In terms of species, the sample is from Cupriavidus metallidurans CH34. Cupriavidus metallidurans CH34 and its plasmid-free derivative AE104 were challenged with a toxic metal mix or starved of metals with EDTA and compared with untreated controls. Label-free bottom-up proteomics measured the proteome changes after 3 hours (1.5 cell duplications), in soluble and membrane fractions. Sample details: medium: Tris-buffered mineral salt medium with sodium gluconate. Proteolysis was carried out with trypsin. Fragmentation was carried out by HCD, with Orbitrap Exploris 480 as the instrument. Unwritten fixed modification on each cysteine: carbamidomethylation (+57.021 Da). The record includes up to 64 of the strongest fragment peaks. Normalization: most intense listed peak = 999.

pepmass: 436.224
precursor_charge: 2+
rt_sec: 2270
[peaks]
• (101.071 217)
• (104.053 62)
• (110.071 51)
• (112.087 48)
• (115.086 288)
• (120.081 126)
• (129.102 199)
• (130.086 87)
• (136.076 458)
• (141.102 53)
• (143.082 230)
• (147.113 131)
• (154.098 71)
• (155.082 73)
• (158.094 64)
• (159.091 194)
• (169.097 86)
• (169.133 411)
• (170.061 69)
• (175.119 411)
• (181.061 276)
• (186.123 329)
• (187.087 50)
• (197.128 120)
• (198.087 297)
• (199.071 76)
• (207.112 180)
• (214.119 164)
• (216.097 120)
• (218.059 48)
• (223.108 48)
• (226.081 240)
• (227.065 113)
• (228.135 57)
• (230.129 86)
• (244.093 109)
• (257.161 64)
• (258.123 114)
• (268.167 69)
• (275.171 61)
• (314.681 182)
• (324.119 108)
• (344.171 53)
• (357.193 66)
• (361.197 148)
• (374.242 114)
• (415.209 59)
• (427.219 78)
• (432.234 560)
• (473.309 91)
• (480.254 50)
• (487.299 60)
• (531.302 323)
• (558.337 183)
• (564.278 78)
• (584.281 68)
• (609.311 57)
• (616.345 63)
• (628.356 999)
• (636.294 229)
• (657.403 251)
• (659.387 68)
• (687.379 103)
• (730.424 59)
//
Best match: QDPVAWR
Confidence: 99%
Mods: none
Calculated mass: 870.4348 Da
Bond coverage: 5 of 6
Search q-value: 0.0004
Source protein: Isoquinoline 1-oxidoreductase subunit beta (iorB, Q1LQU5)
Location: 570-576
Fragment annotation:
m/z 101.071: a(1)
m/z 112.087: imm R-17
m/z 158.094: y(1)-17
m/z 159.091: imm W
m/z 175.119: y(1)
m/z 216.097: a(2)
m/z 226.081: b(2)-18
m/z 227.065: b(2)-17
m/z 244.093: b(2)
m/z 268.167: internal-PVA
m/z 314.681: y(5)^2
m/z 324.119: b(3)-17
m/z 344.171: y(2)-17
m/z 357.193: internal-VAW
m/z 361.197: y(2)
m/z 415.209: y(3)-17
m/z 427.219: p-18^2
m/z 432.234: y(3)
m/z 531.302: y(4)
m/z 628.356: y(5)